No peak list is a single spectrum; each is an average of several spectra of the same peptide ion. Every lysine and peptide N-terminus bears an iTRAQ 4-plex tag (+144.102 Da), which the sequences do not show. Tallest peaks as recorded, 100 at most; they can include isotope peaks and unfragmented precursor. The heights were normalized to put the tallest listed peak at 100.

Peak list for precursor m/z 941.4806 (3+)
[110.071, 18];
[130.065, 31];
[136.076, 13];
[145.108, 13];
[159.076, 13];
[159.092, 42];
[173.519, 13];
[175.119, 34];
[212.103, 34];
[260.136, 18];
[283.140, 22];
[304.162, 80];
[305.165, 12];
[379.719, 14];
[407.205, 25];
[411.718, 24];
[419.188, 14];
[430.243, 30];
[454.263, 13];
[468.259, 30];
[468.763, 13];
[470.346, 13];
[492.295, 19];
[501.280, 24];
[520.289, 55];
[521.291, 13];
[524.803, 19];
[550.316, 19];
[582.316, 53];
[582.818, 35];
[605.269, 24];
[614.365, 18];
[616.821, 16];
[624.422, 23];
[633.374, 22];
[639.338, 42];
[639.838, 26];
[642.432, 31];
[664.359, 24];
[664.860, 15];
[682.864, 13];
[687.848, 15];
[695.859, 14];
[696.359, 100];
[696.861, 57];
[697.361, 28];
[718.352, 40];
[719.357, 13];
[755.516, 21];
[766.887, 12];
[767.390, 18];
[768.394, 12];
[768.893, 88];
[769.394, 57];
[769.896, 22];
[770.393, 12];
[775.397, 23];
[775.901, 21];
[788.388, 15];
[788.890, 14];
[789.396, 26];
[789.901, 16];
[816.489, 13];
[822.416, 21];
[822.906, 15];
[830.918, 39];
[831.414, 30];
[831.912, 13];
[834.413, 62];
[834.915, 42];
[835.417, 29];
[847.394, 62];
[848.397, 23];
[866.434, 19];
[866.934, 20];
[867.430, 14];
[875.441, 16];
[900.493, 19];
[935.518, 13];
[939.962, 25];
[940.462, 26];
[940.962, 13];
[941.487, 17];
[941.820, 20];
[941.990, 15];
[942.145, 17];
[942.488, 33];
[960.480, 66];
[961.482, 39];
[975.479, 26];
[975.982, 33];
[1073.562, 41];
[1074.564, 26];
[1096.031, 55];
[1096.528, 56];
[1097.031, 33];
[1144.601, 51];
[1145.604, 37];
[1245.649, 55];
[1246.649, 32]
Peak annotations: 145.108 [tag ion], 159.092 [W immonium], 175.119 [y1], 304.162 [y2], 305.165 [y2 isotope], 411.718 [b4 2+], 419.188 [y3], 468.259 [b5 2+], 468.763 [b5 2+ isotope], 524.803 [b6 2+], 582.316 [b7 2+], 582.818 [b7 2+ isotope], 605.269 [y4], 639.338 [b8 2+], 639.838 [b8 2+ isotope], 687.848 [b9-NH3 2+], 696.359 [b9 2+], 696.861 [b9 2+ isotope], 697.361 [b9 2+ 2nd isotope], 718.352 [y5], 719.357 [y5 isotope], 789.396 [b10 2+], 789.901 [b10 2+ isotope], 830.918 [b11-H2O 2+], 831.414 [b11-H2O 2+ isotope], 831.912 [b11-H2O 2+ 2nd isotope], 847.394 [y6], 848.397 [y6 isotope], 866.434 [b12-H2O 2+], 866.934 [b12-H2O 2+ isotope], 867.430 [b12-H2O 2+ 2nd isotope], 875.441 [b12 2+], 935.518 [b5], 941.487 [parent 3+], 941.820 [parent 3+ isotope], 942.145 [parent 3+ 2nd isotope], 942.488 [parent 3+ 3rd isotope], 960.480 [y7], 961.482 [y7 isotope], 1073.562 [y8], 1074.564 [y8 isotope], 1144.601 [y9], 1145.604 [y9 isotope], 1245.649 [y10], 1246.649 [y10 isotope]
Possible peptides:
* EKM(ox)EILDNNWTALLELWDER [0.99]
Mods: oxidation on M3
Calculated mass: 2821.4200 Da
Share of listed intensity explained: 51%
Order not fixed by the main ion series: E1-E4

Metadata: The specimen is from Plasmodium falciparum. The peptide ions were fragmented by HCD.